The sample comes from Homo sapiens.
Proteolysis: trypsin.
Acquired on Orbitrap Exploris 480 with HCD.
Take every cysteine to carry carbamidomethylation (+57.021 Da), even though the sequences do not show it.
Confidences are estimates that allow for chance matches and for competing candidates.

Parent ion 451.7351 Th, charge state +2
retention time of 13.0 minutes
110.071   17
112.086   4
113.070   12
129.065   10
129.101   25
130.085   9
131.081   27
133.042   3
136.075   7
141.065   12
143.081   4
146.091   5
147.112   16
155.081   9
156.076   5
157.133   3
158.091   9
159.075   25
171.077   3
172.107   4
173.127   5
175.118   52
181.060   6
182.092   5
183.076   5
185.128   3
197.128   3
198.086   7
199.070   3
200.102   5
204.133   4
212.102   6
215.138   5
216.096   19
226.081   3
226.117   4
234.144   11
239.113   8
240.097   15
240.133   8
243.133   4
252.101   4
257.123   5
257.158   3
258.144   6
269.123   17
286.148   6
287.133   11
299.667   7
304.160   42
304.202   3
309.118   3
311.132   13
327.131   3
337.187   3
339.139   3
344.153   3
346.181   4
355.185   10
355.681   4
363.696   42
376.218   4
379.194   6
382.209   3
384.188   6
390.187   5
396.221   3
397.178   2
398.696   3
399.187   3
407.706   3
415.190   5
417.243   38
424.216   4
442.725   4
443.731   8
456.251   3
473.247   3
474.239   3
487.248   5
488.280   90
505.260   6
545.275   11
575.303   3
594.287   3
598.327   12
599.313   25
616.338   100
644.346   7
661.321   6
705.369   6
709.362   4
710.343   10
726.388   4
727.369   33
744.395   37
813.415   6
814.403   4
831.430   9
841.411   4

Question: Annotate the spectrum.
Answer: {"616.34": "y5", "488.28": "y4", "175.12": "y1", "304.16": "y2", "363.70": "y6-18^2", "417.24": "y3", "744.40": "y6", "727.37": "y6-17", "131.08": "a2", "159.08": "b2", "599.31": "b6", "216.10": "int SQ", "269.12": "b3-18", "141.07": "b2-18", "598.33": "y5-18", "287.13": "b3", "710.34": "b7-18", "831.43": "y7", "158.09": "y1-17", "299.67": "y5-18^2", "198.09": "int SQ-18", "286.15": "y2-18", "813.42": "y7-18", "215.14": "int IE-28", "415.19": "b4", "257.12": "int QQ", "200.10": "int QA", "243.13": "int IE", "172.11": "int QA-28", "726.39": "y6-18", "112.09": "Imm-R-17", "814.40": "y7-17", "185.13": "int AI", "157.13": "int AI-28", "344.15": "int SQQ", "407.71": "y7-17^2", "397.18": "b4-18"}

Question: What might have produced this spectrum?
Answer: ASQQAIER
Conf.: 99%

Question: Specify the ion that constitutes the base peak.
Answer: For m/z 616.338, the assignment is y5: the last 5 residues (QAIER), charge 1+.

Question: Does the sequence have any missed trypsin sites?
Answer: No missed cleavages.

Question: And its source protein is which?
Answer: Disks large homolog 5 (DLG5, Q8TDM6), residues 1774 to 1781.